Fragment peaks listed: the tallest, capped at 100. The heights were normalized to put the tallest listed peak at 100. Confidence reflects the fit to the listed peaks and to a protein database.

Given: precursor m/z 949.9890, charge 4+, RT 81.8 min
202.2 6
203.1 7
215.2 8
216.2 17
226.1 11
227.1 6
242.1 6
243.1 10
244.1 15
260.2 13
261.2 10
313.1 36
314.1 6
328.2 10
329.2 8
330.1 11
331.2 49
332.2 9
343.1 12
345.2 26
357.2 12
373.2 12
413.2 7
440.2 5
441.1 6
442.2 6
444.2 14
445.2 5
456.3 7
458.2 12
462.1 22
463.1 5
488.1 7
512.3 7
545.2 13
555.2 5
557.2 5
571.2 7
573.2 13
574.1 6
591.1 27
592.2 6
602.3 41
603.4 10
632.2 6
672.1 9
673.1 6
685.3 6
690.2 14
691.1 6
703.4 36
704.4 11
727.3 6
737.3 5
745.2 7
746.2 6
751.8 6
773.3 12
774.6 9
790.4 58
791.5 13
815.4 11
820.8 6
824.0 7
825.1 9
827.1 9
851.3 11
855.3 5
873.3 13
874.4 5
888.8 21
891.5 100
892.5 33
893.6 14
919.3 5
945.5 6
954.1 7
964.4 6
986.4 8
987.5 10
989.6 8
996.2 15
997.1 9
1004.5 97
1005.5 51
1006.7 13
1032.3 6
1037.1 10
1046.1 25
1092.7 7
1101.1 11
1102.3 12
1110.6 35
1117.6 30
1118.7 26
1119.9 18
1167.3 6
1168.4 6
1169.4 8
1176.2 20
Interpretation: DSQMEVNDLLQLVAHTISNQVTNEIITSTGGDLLK
Est. probability: 0.98
Other possibilities: nothing close
Elemental formula: C161H270N44O59S | Explained intensity: 54% | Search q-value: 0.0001 | Precursor neutral mass: 3795.927 Da
Assignments:
m/z 203.1: b(2)
m/z 242.1: y(2)-H2O
m/z 260.2: y(2)
m/z 313.1: b(3)-H2O
m/z 331.2: b(3)
m/z 373.2: y(3)
m/z 462.1: b(4)
m/z 463.1: b(4) 13C
m/z 545.2: y(5)
m/z 573.2: b(5)-H2O or b(10)++
m/z 591.1: b(5)
m/z 592.2: b(5) 13C
m/z 602.3: y(6)
m/z 603.4: y(6) 13C
m/z 685.3: y(7)-H2O
m/z 690.2: b(6)
m/z 691.1: b(6) 13C
m/z 703.4: y(7)
m/z 704.4: y(7) 13C
m/z 790.4: y(8)
m/z 791.5: y(8) 13C
m/z 891.5: y(9)
m/z 892.5: y(9) 13C
m/z 919.3: b(8)
m/z 987.5: y(10)-NH3
m/z 1004.5: y(10)
m/z 1005.5: y(10) 13C
m/z 1046.1: b(19)-H2O++
m/z 1117.6: y(11)
m/z 1118.7: y(11) 13C

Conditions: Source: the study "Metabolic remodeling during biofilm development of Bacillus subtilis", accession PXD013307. The sample under study is from Bacillus subtilis subsp. subtilis NCIB 3610 = ATCC 6051 = DSM 10. Conditions of this sample: strain: NCIB 3610; material: pellicle biofilm cells; time: 32 h. Proteins were digested with trypsin. Fragment ions were generated by HCD. MS2 resolution: low (0.5 m/z tolerance).